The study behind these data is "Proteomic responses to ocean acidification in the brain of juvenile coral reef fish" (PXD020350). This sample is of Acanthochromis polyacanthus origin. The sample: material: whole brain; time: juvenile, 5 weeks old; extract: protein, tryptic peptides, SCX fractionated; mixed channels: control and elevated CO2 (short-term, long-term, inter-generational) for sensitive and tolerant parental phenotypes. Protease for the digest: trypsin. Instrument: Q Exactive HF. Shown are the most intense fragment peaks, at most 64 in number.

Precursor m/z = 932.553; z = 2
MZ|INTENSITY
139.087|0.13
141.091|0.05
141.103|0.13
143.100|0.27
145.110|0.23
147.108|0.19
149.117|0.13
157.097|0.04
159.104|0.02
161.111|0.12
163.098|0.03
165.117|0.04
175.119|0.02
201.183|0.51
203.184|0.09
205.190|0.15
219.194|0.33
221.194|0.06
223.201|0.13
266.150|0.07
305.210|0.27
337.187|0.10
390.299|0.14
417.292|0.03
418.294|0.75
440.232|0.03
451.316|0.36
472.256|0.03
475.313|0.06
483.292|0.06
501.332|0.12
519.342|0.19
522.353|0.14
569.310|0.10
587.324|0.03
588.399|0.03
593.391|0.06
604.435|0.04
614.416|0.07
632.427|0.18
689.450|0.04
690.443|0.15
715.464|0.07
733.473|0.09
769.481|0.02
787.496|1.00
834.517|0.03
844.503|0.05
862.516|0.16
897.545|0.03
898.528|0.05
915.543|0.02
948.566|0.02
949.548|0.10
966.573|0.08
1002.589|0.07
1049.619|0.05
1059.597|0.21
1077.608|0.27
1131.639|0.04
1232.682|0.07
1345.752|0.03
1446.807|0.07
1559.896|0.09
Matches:
1) (itraq8)-ITLTESQPPAAK(itraq8) (prob. 99%)
PTMs: an iTRAQ 8-plex tag on the N-terminus and an iTRAQ 8-plex tag on K12
Explained intensity: 59%
Cleavages seen: 11 of 11
Species: Acanthochromis polyacanthus
Stretches of unproven order: none
Fragment assignments: 787.496 is y5, 418.294 is b1, 451.316 is y1, 305.210 is cleaved tag, 1077.608 is b7, 1059.597 is b7-H2O, 519.342 is b2, 632.427 is b3, 862.516 is b5, 690.443 is y4, 390.299 is a1, 522.353 is y2, 501.332 is b2-H2O, 949.548 is b6, 337.187 is internal PPAA, 733.473 is b4, 266.150 is internal PPA, 614.416 is b3-H2O, 1446.807 is y11, 1002.589 is y7, 715.464 is b4-H2O, 1232.682 is y9, 593.391 is y3, 898.528 is y6-NH3, 844.503 is b5-H2O, 604.435 is a3, 1131.639 is y8, 834.517 is a5, 1345.752 is y10